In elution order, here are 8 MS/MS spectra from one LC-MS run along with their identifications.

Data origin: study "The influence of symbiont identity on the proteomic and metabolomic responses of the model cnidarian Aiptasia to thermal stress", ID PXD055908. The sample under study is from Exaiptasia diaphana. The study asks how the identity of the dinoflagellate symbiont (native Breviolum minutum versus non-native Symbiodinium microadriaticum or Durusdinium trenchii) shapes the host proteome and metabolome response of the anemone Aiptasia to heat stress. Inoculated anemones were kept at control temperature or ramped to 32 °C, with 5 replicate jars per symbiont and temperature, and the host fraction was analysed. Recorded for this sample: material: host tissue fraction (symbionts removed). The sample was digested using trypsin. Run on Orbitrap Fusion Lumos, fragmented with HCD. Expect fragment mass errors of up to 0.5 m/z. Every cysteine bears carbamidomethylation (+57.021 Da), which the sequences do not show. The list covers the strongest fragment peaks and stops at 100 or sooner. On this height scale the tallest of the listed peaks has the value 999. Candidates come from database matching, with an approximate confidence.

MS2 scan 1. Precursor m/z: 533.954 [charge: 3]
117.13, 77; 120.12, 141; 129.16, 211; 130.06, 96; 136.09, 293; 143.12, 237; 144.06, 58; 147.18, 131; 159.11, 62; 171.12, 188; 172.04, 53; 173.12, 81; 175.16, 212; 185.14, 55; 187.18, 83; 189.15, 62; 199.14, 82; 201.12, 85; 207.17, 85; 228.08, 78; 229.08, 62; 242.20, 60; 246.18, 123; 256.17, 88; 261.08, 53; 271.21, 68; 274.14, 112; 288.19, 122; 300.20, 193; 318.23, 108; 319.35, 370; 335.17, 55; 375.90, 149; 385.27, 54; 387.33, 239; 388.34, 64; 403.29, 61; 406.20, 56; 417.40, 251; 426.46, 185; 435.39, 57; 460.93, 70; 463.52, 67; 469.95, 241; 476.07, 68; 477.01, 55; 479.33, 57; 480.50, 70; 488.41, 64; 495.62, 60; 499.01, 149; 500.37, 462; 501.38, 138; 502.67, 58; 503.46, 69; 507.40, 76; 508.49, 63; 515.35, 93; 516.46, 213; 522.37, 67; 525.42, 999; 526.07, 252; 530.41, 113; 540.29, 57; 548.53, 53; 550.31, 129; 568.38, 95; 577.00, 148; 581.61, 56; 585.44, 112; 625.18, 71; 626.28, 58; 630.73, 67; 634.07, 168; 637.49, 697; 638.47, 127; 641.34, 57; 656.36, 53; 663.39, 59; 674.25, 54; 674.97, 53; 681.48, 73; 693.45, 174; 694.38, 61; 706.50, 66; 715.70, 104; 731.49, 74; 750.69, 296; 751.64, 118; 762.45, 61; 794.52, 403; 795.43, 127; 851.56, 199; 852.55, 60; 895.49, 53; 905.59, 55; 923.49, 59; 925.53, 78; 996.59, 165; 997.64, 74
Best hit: VAYNGVAGHTELQIK (prob. 99%)
Mods: none; Residues the ladder does not order: V1-A2, G8-H9, T10-E11, L12-I14
Fragment matches: imm(Y) 136.09; a2 143.12; y1-H2O 129.16; b2 171.12; y12++ 634.07; y9 996.59; y9++ 499.01; y11++ 577.00; y1 147.18; b11++ 550.31; y13++ 715.70; y8 925.53; y6 731.49; y9 isotope 997.64; y10++ 548.53

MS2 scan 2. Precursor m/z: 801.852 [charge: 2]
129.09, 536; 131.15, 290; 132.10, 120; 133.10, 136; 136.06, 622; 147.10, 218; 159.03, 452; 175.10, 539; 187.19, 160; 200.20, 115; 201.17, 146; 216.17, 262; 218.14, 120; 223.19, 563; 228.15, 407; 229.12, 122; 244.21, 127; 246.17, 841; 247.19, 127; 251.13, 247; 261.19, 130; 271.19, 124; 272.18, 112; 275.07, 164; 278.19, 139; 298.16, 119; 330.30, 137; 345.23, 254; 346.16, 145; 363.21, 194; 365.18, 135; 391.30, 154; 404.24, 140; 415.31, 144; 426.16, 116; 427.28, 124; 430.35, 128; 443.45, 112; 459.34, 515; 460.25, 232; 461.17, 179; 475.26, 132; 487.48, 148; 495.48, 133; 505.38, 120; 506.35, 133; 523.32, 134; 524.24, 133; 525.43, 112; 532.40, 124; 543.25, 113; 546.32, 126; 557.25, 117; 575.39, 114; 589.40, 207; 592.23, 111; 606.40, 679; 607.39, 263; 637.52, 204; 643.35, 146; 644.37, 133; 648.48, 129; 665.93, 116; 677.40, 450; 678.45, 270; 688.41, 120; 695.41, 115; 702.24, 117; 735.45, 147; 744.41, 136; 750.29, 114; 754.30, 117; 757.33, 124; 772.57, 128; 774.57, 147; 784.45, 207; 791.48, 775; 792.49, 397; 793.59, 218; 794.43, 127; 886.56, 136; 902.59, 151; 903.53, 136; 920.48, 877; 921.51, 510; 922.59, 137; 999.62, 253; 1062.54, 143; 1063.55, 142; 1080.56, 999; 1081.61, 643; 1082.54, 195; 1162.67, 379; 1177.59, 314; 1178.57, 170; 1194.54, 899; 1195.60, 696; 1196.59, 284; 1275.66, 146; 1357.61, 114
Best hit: SASYNCENAFNVAR (prob. 99%)
Mods: only the fixed ones; Organism: Exaiptasia diaphana; Residues the ladder does not order: S1-A2, S3-Y4, V12-A13
Fragment matches: y9 1080.56; y10 1194.54; y8 920.48; y2 or b3 246.17; y7 791.48; y10 isotope 1195.60; y5 606.40; y9 isotope 1081.61; imm(Y) 136.06; y1 175.10; y4 459.34; y8 isotope 921.51; b2 159.03; y6 677.40; b3-H2O or y2-H2O 228.15; y7 isotope 792.49; a2 131.15; y5 isotope 607.39; y3 345.23; y9-H2O 1062.54; b5 523.32; a3 218.14; y11 or b12 1357.61

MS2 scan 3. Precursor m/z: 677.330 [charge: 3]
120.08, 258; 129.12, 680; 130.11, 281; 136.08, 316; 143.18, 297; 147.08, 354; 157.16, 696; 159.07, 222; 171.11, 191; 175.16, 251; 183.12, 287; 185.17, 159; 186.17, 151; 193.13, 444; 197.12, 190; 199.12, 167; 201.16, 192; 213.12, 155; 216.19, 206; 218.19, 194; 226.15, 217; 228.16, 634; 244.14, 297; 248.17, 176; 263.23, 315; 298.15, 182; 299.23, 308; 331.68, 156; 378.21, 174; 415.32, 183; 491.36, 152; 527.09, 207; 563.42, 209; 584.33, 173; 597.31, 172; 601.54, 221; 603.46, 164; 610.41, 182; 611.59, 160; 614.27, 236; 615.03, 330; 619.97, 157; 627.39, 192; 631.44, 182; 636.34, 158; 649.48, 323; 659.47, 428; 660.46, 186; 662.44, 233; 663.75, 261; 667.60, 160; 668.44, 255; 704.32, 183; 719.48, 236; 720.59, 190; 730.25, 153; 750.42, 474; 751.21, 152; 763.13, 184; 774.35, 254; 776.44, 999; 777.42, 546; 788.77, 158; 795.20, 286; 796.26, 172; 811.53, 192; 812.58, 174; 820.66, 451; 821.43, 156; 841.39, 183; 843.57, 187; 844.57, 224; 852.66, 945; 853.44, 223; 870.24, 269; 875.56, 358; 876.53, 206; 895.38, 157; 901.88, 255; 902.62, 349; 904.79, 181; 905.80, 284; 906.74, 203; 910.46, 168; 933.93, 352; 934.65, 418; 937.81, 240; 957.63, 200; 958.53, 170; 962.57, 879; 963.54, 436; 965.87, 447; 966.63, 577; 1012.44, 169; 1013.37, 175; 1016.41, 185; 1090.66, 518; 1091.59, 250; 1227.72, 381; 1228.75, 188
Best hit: VGAVDM[Oxidation]DVHQSVGGPYNIR (prob. 99%)
Mods: oxidation on M6; Organism: Exaiptasia diaphana; Residues the ladder does not order: M6-D7, P15-I18
Fragment matches: y7 776.44; y15++ 852.66; y9 962.57; b2 157.16; a2 129.12; b3 228.16; y7 isotope 777.42; y10 1090.66; y18++ 965.87; y9 isotope 963.54; y11 1227.72; y8 875.56; imm(Y) 136.08; y14++ 795.20; y1 175.16; y10 isotope 1091.59; y17++ 937.81; y6 719.48; y5 662.44; y8 isotope 876.53; y11 isotope 1228.75; b7 704.32

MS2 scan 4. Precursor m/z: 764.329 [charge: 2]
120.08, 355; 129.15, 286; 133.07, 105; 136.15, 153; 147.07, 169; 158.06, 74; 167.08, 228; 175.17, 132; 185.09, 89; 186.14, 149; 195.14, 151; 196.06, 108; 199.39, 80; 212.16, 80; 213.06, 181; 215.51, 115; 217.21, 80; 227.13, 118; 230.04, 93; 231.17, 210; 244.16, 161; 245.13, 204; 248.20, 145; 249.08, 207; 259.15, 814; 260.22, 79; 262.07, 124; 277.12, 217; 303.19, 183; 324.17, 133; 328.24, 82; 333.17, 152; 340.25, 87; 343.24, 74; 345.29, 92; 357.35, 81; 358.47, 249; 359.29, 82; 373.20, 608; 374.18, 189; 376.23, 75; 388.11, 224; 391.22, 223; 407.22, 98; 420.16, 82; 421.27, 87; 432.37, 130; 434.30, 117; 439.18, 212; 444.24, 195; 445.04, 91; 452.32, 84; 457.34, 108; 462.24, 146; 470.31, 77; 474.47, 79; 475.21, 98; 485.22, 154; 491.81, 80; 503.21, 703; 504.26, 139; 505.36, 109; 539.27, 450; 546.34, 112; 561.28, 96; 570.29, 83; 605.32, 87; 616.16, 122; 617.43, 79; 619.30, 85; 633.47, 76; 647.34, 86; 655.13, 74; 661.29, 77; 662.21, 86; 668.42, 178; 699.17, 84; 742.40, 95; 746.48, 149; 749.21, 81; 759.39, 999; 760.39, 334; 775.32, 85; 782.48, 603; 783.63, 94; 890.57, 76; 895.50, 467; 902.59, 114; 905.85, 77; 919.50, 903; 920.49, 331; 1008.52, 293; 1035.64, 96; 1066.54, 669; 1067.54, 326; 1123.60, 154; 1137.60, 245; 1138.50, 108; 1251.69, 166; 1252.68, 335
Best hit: EFNAFCPTEEQR (prob. 99%)
Mods: only the fixed ones; Residues the ladder does not order: E1-F2, P7-T8
Fragment matches: y6 759.39; y7 919.50; b2-H2O 259.15; y8 1066.54; b3-H2O 373.20; imm(F) 120.08; y6 isotope 760.39; y7 isotope 920.49; y8 isotope 1067.54; y9 1137.60; b3 391.22; b2 277.12; a2 249.08; b4-H2O 444.24; y2 303.19; y10 1251.69; b4 462.24; y1 175.17; y3 432.37; a4 434.30; y9 isotope 1138.50; y4 561.28; y6-NH3 742.40; y10-H2O++ 617.43; y1-NH3 158.06

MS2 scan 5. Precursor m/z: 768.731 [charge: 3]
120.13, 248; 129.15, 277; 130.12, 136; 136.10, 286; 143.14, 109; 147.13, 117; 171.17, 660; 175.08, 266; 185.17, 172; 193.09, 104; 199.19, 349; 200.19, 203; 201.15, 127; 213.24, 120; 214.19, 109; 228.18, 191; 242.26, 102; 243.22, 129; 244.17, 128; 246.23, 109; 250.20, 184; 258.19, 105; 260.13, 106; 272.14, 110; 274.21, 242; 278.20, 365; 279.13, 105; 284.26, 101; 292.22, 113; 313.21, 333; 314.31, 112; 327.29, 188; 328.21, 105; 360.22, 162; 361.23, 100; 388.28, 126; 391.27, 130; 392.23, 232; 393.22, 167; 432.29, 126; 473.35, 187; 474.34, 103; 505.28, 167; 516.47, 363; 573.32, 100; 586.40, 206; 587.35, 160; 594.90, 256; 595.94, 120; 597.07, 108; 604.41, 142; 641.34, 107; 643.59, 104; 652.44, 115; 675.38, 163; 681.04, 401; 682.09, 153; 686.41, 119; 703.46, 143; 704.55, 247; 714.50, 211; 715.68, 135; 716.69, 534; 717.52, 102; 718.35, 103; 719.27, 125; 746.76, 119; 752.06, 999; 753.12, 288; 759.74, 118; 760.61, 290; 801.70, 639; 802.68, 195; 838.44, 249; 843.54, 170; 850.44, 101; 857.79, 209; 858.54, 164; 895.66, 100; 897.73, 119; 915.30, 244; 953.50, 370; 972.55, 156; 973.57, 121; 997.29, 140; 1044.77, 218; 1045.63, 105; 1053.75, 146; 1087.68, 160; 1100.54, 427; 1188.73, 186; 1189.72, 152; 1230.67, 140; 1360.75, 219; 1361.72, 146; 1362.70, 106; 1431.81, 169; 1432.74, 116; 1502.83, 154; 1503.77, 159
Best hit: VVNYNLVAAGDTDEEKLLNAR (prob. 99%)
Mods: none; Organism: Exaiptasia diaphana; Residues the ladder does not order: N5-L6
Fragment matches: y14++ 752.06; a2 171.17; y15++ 801.70; y13++ 716.69; y12++ 681.04; b2 199.19; b3 313.21; imm(Y) 136.10; y1 175.08; y10++ 594.90; y17++ 915.30; y12 1360.75; y6 714.50; y5 586.40; y4 473.35; y10 1188.73; y7 843.54; y13 1431.81; y3 360.22; y9 1087.68; y14 isotope 1503.77; y8 972.55; y14 1502.83; y10 isotope 1189.72; y19++ 1053.75; y12 isotope 1361.72; b6 703.46; y8 isotope 973.57; b6-NH3 686.41; y13 isotope 1432.74; y11++ 652.44; y2 246.23; b5-NH3 573.32

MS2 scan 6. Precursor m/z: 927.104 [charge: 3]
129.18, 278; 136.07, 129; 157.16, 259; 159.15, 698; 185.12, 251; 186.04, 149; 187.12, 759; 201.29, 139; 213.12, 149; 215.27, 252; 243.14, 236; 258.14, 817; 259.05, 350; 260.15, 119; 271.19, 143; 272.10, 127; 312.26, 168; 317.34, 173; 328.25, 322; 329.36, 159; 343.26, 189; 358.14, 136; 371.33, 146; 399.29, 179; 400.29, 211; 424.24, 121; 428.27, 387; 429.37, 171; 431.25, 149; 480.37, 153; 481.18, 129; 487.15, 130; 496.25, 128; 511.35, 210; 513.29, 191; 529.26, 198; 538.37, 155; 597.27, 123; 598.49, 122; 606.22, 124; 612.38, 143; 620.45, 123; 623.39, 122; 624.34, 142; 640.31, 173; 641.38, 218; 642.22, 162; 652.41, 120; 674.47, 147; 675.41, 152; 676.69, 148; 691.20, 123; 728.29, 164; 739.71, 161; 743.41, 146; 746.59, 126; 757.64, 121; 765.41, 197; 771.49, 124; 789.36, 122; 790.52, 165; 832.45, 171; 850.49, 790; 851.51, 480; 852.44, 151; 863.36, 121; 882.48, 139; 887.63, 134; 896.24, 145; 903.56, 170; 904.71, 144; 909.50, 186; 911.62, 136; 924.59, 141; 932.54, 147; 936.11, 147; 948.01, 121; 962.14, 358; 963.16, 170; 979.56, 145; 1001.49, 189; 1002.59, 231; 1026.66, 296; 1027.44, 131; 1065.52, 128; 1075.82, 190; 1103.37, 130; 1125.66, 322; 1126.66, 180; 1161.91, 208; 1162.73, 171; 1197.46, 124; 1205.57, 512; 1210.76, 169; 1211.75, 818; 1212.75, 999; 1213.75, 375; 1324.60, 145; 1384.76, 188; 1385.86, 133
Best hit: SVAISGNVECQSYGSDFKPLCYGLK (prob. 99%)
Mods: only the fixed ones; Residues the ladder does not order: S1-V2, G6-V8, C10-Y13, G14-D16, F17-K18, P19-L20, G23-K25
Fragment matches: b3 258.14; y7 850.49; b2 187.12; a2 159.15; y7 isotope 851.51; y16++ 962.14; y9 1125.66; y17++ 1026.66; y20++ 1161.91; y12 1384.76; y9 isotope 1126.66; y3 317.34; y5 640.31; y7-H2O 832.45; b8 728.29; y4 480.37; b4 371.33; y12 isotope 1385.86; imm(Y) 136.07

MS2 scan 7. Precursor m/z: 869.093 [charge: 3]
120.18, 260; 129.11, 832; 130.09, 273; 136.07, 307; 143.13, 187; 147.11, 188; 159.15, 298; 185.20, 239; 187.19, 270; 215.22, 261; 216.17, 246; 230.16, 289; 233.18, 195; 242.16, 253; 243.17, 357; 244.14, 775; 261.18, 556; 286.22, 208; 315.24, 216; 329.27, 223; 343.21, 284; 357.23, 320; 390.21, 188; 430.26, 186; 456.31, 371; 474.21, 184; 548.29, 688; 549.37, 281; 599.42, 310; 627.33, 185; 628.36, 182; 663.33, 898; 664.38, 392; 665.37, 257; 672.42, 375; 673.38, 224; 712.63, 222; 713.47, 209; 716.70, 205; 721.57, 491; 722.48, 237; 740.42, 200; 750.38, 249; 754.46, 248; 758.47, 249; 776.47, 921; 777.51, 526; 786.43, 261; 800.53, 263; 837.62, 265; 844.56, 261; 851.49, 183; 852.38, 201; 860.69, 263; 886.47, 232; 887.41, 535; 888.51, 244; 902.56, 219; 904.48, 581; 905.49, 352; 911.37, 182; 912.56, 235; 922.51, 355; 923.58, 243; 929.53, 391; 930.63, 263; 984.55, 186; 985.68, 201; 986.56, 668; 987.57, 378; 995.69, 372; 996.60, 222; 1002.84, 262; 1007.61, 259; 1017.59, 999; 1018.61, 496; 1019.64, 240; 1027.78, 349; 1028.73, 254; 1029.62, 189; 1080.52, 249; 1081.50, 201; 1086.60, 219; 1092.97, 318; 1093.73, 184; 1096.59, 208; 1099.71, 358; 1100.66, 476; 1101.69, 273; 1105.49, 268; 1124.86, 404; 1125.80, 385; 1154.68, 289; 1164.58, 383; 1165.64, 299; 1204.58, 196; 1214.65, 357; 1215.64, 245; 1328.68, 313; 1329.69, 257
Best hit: KLDVTDQEGIDNLM[Oxidation]LQIDGTENK (prob. 99%)
Mods: oxidation on M14; Residues the ladder does not order: K1-L2, T5-D6, G19-T20
Fragment matches: y9 1017.59; y7 776.47; y6 663.33; y1-H2O 129.11; y5 548.29; b9 986.56; y8 904.48; y2 261.18; y7 isotope 777.51; y9 isotope 1018.61; b13++ 721.57; y20++ 1124.86; y6 isotope 664.38; b8 929.53; y10 1164.58; b9 isotope 987.57; b6 672.42; b4 456.31; b10 1099.71; b11 1214.65; y2-H2O 243.17; y8 isotope 905.49; b3 357.23; b12 1328.68; y10 isotope 1165.64; y5 isotope 549.37; b7 800.53; b8 isotope 930.63; b12 isotope 1329.69; b2 242.16; y7-H2O 758.47; b11 isotope 1215.64; y8-H2O 886.47; a3 329.27; y1 147.11; y3 390.21; b15++ 851.49

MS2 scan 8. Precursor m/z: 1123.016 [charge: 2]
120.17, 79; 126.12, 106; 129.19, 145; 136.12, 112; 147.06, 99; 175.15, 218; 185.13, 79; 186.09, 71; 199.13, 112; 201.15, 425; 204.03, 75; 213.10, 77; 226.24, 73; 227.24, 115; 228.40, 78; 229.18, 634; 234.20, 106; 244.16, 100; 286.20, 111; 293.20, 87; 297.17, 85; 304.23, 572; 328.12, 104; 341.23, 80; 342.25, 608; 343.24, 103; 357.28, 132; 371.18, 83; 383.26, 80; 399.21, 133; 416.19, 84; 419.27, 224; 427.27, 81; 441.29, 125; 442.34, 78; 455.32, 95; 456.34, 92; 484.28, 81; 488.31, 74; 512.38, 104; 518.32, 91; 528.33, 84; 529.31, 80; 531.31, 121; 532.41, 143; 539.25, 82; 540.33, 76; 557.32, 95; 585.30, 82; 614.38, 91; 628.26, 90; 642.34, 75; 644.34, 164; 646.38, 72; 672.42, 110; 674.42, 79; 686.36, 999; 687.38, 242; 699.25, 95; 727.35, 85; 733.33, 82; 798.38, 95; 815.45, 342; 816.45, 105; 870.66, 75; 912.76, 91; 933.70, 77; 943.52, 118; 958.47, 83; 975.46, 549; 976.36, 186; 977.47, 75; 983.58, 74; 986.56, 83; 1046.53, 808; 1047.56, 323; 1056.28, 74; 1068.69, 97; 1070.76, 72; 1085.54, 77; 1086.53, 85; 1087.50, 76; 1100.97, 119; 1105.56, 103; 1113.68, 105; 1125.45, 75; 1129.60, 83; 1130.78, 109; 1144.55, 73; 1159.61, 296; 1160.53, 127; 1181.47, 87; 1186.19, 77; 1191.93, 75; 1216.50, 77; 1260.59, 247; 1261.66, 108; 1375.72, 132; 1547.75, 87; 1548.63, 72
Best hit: DILLGGEGDDTLACEPAVDER (prob. 99%)
Mods: only the fixed ones; Organism: Exaiptasia diaphana; Residues the ladder does not order: D1-I2, G6-E7, G8-D9, P16-A17
Fragment matches: y6 686.36; y9 1046.53; b2 229.18; b3 342.25; y2 304.23; y8 975.46; a2 201.15; y7 815.45; y9 isotope 1047.56; y10 1159.61; y11 1260.59; y6 isotope 687.38; y3 419.27; y1 175.15; y8 isotope 976.36; y12 1375.72; y10 isotope 1160.53; y2-H2O 286.20; y11 isotope 1261.66; y7 isotope 816.45; b5 512.38; b4 455.32; y7-NH3 798.38; y4 518.32; y14 1547.75; b11 1086.53; y8-NH3 958.47; a4 427.27; a5 484.28; b9 870.66; y14 isotope 1548.63